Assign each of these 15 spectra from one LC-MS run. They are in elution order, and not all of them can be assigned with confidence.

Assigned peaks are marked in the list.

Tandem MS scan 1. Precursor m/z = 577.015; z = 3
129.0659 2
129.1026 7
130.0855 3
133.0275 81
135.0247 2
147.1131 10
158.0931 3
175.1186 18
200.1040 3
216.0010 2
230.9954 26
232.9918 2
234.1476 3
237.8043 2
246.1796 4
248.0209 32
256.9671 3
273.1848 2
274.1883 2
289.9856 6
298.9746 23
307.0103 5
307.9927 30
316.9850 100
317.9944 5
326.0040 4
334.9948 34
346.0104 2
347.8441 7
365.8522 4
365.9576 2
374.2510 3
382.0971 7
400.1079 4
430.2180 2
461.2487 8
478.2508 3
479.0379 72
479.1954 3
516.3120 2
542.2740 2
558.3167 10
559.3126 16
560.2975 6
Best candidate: none found

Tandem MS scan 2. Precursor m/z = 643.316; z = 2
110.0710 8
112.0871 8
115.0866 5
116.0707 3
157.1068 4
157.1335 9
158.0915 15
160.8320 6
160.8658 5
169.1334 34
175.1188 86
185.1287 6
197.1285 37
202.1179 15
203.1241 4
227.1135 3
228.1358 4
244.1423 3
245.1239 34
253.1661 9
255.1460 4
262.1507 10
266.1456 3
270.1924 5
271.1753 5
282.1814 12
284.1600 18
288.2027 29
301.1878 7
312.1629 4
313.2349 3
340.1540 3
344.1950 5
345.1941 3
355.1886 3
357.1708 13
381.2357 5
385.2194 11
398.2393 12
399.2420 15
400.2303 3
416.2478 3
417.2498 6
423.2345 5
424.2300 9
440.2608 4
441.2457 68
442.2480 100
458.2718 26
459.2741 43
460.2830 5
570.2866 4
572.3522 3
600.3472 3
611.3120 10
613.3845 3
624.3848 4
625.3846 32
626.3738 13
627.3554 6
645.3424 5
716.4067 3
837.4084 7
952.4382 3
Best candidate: unidentified

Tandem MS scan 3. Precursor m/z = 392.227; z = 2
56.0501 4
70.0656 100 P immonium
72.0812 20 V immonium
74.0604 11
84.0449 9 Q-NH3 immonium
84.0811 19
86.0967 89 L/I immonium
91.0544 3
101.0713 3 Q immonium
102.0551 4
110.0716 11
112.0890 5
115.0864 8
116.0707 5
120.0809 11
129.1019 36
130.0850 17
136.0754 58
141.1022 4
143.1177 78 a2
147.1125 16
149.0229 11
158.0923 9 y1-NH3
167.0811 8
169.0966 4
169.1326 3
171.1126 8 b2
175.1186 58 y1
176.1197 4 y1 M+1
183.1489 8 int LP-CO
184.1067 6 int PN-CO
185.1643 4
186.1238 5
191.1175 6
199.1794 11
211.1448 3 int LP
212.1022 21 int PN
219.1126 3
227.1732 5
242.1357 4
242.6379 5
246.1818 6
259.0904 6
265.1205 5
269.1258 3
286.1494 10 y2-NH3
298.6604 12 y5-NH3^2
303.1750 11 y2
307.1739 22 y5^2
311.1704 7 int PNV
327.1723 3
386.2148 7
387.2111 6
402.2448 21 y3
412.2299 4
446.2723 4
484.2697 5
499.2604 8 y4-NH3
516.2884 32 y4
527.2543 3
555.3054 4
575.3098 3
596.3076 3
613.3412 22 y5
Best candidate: GLPNVQR (0.80)

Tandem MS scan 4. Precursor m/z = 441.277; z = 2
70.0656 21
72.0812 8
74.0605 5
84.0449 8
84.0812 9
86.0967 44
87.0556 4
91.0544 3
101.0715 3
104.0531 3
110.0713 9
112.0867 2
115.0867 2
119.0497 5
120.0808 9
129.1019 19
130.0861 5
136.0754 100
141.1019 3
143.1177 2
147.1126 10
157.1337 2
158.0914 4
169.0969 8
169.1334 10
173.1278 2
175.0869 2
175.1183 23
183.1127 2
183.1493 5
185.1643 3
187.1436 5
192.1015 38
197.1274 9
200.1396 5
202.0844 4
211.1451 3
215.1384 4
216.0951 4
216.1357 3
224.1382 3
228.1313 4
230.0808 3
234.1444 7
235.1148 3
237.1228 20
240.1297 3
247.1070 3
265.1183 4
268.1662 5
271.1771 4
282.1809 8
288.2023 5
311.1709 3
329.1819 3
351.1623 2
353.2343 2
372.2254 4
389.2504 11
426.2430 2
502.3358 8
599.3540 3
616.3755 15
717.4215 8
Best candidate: unidentified

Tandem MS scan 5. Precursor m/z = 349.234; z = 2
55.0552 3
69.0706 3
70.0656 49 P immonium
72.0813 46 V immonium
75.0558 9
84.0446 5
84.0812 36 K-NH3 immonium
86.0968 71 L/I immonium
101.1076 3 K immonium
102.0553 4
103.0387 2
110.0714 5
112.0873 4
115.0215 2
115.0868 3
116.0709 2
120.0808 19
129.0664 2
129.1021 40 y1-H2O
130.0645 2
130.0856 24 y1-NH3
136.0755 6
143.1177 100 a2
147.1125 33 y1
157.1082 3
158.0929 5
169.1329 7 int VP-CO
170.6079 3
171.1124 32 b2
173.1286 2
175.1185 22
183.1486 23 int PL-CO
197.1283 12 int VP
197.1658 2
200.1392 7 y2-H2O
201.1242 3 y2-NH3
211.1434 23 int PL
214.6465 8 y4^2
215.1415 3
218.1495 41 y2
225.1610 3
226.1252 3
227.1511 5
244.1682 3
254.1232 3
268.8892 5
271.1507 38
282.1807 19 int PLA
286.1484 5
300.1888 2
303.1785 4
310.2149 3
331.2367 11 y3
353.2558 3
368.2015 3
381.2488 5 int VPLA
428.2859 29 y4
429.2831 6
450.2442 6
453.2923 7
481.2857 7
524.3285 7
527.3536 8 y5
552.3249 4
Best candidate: GIVPLAK (0.80)

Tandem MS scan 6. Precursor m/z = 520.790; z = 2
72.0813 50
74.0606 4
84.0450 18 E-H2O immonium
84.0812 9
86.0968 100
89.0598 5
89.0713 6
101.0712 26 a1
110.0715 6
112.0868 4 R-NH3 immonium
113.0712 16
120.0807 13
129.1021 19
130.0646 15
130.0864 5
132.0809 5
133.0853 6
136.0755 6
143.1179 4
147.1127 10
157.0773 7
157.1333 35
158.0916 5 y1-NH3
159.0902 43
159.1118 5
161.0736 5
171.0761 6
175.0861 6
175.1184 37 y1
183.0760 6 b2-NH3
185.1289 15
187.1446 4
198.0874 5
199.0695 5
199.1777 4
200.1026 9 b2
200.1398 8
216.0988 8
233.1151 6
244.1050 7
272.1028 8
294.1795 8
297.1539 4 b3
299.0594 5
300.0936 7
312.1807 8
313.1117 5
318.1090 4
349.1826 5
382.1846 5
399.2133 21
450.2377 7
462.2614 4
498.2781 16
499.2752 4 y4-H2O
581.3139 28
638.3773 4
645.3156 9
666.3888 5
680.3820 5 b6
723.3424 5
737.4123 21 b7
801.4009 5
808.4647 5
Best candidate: QAPRARGER (0.60)

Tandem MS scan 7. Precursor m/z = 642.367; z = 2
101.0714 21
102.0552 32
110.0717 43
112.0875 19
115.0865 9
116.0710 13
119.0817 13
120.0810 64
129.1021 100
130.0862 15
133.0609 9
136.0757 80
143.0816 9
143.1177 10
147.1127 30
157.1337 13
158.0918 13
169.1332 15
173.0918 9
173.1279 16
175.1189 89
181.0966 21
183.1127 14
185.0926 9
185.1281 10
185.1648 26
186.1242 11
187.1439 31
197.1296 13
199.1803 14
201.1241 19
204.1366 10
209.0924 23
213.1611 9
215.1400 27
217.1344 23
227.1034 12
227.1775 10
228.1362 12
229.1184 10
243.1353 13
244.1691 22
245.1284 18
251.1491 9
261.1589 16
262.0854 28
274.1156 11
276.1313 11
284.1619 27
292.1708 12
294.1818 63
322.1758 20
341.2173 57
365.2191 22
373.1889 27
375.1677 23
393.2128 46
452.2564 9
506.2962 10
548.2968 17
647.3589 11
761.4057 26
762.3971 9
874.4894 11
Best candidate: none found

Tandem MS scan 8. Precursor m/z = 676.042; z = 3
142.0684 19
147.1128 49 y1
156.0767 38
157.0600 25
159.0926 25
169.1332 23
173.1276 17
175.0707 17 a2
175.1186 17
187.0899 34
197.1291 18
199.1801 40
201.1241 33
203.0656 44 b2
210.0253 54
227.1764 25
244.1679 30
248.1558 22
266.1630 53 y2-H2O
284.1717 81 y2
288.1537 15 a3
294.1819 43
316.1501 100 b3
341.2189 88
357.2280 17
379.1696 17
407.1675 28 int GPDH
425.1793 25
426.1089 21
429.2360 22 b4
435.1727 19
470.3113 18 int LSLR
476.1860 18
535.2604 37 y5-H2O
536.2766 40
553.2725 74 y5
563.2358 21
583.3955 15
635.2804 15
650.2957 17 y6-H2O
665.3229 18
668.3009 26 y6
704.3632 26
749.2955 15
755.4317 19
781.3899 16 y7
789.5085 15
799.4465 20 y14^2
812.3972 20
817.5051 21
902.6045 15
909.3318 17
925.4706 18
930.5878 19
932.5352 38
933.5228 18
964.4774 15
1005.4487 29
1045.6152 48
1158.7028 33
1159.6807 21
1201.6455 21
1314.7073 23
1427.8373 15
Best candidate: SDILLSLRPLHIDGPDHK (0.90)

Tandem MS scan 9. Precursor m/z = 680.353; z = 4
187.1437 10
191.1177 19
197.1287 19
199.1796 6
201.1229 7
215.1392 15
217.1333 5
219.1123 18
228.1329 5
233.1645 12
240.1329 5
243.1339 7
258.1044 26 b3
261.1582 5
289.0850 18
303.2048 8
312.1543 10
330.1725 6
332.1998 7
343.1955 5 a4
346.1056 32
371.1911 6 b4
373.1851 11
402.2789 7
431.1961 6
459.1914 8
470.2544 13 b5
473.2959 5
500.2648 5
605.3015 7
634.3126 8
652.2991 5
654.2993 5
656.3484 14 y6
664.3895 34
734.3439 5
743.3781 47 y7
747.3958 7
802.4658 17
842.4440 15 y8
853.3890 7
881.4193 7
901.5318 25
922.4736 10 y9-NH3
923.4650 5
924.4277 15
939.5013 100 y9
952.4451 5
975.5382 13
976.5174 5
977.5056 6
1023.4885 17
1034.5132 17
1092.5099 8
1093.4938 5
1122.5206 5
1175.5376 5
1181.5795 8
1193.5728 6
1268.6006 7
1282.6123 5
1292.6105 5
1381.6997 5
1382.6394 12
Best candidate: GAEIVADTFRDFAVSTVPVSGSSHLR (0.90)

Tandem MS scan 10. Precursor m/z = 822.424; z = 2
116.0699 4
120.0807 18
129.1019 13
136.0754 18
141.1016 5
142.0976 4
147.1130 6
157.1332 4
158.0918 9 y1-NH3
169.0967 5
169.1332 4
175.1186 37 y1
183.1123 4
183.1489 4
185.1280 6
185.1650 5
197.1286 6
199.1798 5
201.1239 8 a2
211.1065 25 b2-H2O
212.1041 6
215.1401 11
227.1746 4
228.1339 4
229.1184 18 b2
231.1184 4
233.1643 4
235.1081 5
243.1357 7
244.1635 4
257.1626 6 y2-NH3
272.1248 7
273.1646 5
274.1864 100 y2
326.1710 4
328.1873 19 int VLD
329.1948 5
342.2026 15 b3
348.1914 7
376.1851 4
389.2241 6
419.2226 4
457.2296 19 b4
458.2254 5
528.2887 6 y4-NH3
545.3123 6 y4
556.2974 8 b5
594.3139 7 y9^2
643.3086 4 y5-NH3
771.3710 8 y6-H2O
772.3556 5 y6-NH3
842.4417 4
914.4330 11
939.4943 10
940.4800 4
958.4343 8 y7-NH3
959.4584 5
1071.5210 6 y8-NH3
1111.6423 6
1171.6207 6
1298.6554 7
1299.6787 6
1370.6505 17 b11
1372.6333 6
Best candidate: [Acetyl]-SVLDVLWEDRDVR (0.95)

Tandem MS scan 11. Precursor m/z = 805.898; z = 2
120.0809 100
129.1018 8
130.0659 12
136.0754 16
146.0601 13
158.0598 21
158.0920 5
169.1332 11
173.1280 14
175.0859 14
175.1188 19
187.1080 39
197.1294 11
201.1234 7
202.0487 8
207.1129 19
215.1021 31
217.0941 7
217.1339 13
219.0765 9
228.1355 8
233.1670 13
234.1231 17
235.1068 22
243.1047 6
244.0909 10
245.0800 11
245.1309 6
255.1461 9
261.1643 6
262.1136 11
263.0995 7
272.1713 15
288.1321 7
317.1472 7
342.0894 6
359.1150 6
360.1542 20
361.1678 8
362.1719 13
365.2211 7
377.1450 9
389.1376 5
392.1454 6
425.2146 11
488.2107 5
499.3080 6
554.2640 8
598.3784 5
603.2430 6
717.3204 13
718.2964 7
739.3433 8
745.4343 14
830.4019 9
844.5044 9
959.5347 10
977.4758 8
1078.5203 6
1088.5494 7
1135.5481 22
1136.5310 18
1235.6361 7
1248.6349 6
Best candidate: none found

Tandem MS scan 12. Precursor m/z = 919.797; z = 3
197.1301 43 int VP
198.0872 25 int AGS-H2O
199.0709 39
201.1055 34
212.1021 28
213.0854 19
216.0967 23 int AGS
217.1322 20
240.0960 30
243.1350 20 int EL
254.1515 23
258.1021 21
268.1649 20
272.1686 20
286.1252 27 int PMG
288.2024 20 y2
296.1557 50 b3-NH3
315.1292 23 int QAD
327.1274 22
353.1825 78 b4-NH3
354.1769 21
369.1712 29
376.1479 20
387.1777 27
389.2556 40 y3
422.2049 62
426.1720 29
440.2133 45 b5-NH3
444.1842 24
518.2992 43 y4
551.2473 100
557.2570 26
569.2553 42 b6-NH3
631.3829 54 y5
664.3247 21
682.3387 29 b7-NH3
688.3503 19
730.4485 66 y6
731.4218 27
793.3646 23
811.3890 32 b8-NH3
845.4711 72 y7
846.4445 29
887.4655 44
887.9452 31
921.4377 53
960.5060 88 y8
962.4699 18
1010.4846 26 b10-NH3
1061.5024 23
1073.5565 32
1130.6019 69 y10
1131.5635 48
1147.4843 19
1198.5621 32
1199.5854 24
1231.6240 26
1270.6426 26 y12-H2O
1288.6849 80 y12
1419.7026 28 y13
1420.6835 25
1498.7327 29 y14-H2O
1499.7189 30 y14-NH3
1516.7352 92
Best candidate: QLAGSELEQADVPMGTGLDDVLETIR (0.90)

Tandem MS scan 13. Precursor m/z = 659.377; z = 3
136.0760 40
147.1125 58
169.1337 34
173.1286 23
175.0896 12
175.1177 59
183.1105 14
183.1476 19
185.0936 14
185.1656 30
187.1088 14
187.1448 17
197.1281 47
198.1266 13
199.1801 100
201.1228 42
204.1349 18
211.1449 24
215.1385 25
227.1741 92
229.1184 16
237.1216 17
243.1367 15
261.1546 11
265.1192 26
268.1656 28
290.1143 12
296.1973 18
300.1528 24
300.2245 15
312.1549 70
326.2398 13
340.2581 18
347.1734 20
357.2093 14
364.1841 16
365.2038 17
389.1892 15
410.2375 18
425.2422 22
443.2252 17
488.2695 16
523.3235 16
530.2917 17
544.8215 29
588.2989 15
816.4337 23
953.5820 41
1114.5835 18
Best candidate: none found

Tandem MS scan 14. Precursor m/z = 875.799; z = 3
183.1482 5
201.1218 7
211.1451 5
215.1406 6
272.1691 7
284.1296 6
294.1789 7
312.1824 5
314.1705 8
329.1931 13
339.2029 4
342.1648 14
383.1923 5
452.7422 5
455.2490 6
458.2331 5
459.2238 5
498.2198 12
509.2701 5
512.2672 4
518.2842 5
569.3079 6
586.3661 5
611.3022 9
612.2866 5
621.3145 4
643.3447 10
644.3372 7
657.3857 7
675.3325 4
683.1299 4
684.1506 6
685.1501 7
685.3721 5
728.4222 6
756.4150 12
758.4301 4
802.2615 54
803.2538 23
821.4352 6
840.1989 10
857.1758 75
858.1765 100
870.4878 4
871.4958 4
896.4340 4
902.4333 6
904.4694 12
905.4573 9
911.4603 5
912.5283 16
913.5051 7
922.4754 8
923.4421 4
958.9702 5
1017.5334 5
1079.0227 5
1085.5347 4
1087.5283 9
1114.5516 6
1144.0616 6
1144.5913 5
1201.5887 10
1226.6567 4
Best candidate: none found

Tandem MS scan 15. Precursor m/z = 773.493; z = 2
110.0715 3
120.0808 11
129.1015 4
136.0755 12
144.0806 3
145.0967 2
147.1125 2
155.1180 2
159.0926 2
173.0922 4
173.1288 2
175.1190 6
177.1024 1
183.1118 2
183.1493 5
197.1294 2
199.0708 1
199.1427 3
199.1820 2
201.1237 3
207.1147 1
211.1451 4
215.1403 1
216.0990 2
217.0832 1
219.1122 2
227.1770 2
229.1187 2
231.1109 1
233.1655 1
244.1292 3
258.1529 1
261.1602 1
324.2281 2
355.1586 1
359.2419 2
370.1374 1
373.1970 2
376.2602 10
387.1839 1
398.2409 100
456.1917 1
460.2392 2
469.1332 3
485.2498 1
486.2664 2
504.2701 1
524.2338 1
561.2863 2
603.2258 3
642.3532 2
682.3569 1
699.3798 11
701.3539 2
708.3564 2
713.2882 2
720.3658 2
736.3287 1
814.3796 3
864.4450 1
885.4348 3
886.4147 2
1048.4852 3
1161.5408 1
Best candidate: none found

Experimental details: Sample source (organism): Mus musculus. The study asks how diabetes changes the retinal proteome and O-glycoproteome in mice. Retinas from streptozotocin-induced diabetic and vehicle-treated control mice were taken 12 weeks after injection and analysed by global GeLC-MS/MS proteomics, with a separate O-glycan enriched workflow. Experimental condition: strain: C57BL/6J; material: retina; extract: global proteome (no glycan enrichment). The digest was prepared with trypsin. The instrument in this experiment was LTQ Orbitrap Velos; ions were fragmented by HCD.